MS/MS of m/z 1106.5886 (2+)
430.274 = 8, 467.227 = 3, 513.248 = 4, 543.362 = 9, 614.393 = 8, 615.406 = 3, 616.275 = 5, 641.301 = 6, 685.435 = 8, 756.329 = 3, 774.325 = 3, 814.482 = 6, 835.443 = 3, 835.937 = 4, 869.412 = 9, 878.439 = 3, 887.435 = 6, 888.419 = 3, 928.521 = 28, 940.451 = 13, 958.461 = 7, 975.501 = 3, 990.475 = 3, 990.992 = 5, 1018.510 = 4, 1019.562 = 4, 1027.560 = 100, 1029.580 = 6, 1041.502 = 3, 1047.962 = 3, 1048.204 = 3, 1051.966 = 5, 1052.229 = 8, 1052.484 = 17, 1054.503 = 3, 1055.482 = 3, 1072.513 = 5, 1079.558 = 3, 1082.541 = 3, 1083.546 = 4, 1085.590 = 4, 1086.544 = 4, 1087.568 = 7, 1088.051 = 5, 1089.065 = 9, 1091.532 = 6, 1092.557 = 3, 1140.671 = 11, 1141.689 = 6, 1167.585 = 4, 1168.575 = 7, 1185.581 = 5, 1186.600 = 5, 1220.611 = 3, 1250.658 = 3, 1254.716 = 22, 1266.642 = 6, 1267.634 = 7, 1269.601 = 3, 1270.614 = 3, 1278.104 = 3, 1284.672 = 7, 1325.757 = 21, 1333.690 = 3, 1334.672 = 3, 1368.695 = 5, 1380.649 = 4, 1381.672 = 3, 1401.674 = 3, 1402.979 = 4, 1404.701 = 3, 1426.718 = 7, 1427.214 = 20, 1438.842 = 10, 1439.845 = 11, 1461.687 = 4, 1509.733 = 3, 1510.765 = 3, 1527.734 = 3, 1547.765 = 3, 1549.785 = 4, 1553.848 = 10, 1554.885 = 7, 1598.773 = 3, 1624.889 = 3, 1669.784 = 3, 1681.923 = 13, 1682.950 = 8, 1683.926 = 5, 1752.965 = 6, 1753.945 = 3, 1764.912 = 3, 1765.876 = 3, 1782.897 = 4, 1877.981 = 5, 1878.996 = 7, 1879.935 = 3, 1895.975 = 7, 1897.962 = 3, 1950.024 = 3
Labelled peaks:
| m/z | ion |
|---|---|
| 430.274 | y4 |
| 543.362 | y5 +L |
| 614.393 | y6 +A |
| 685.435 | y7 +A |
| 814.482 | y8 +E |
| 928.521 | y9 +N |
| 1140.671 | y11 +LV |
| 1254.716 | y12 +N |
| 1325.757 | y13 +A |
| 1438.842 | y14 +L |
| 1553.848 | y15 +D |
| 1624.889 | y16 +A |
| 1681.923 | y17 +G |
| 1752.965 | y18 +A |
| 1027.560 | y21²⁺ +PGF |
| 887.435 | b10 |
| 958.461 | b11 +A |
| 1072.513 | b12 +N |
| 1185.581 | b13 +L |
| 1284.672 | b14 +V |
| 1527.734 | b16 +NE |
| 1598.773 | b17 +A |
| 1782.897 | b19 +AL |
| 1895.975 | b20 +L |
| 513.248 | b6-H2O |
| 641.301 | b8-H2O |
| 756.329 | b9-H2O |
| 869.412 | b10-H2O |
| 940.451 | b11-H2O |
| 1054.503 | b12-H2O |
| 1055.482 | b12-NH3 |
| 1167.585 | b13-H2O |
| 1168.575 | b13-NH3 |
| 1266.642 | b14-H2O |
| 1267.634 | b14-NH3 |
| 1381.672 | b15-NH3 |
| 1509.733 | b16-H2O |
| 1764.912 | b19-H2O |
| 1765.876 | b19-NH3 |
| 1877.981 | b20-H2O |
| 1878.996 | b20-NH3 |
| 1950.024 | b21-NH3 |
| 1439.845 | y14 isotope |
Peptide call: GTPGFAGADLANLVNEAALLAAR (prob. 99%)
Theoretical neutral mass: 2211.1648 Da; Mass error: -1.0 ppm; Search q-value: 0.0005

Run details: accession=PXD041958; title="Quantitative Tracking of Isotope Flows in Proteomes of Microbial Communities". Sample details: organism: acid mine drainage microbial community; material: biofilm; time: time point 0; setting: laboratory bioreactor, 40 °C, aerobic. Proteins were subjected to digestion with trypsin. Measured on LTQ Orbitrap Velos (CID).